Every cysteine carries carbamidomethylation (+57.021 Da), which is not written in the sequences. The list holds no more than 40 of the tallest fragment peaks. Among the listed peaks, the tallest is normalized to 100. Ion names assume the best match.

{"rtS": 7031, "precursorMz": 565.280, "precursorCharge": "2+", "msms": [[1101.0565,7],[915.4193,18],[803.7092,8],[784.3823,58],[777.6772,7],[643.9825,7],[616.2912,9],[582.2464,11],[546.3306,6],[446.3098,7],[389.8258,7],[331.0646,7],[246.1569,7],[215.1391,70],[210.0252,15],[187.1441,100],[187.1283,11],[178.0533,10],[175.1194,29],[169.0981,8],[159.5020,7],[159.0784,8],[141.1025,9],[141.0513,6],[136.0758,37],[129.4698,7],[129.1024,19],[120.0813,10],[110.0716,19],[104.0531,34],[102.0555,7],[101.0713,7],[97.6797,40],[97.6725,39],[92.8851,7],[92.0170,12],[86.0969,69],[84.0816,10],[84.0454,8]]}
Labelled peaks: y1 (175.1194), y4 (616.2912), y6 (784.3823), y7 (915.4193), b2 (215.1391), a2 (187.1441), internal PA-CO (141.1025), internal PA (169.0981), L/I immonium (86.0969), M immonium (104.0531), F immonium (120.0813), Y immonium (136.0758)
Rank 1: TLMPAFYMR
P(correct): 99%
PTMs: none
Theoretical neutral mass: 1128.5460 Da
Explained intensity: 60%
Backbone bonds with an ion: 4 of 8
Protein's organism: Leishmania tarentolae
Order taken from the database: T1-L2, P4-A5, F6-M8

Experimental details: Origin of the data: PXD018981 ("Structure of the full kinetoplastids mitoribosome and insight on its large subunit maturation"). Organisms in this study: Leishmania tarentolae and Trypanosoma cruzi cruzi. The proteins had been digested by trypsin. Spectra were acquired by HCD fragmentation; the instrument was Q Exactive.